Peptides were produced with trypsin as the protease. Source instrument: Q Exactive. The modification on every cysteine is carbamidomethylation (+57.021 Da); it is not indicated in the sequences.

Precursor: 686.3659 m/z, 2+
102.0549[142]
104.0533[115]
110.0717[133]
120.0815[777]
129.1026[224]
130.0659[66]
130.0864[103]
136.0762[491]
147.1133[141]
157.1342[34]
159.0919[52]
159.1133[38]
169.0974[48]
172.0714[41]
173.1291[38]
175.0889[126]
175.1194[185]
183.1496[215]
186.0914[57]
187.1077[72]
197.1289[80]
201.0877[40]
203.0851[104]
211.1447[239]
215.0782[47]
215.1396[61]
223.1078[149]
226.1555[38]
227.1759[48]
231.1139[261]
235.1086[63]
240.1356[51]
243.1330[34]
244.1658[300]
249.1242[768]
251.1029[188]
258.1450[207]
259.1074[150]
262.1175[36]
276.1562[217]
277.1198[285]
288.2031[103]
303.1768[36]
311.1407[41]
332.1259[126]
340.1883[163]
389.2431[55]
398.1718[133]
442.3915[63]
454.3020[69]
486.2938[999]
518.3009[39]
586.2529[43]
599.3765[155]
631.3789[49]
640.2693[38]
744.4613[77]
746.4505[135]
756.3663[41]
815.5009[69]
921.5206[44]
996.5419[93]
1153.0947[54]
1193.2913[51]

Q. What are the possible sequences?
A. EFVSYFLPIEK - 99%

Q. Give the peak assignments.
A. a1 at 102.05; imm(F) at 120.08; y1-H2O at 129.10; y1-NH3 at 130.09; imm(Y) at 136.08; y1 at 147.11; internal-VS-CO at 159.11; internal-VS-H2O at 169.10; internal-LP-CO at 183.15; internal-VS at 187.11; internal-LP at 211.14; internal-IE-CO at 215.14; internal-SY-CO at 223.11; internal-IE at 243.13; a2 at 249.12; internal-SY at 251.10; y2-H2O at 258.15; b2-H2O at 259.11; y2 at 276.16; b2 at 277.12; internal-YF at 311.14; internal-PIE at 340.19; y3 at 389.24; internal-SYF at 398.17; y4 at 486.29; y5 at 599.38; y6 at 746.45; y8 at 996.54

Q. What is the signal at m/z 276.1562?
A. m/z 276.1562 corresponds to y2, i.e. the last 2 residues (EK), charge 1+.

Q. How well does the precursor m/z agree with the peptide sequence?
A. Theoretical m/z = 686.3634, thus error = +3.7 ppm.

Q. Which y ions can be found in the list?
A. y1, y2, y3, y4, y5, y6 and y8.

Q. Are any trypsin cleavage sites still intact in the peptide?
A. Zero missed sites.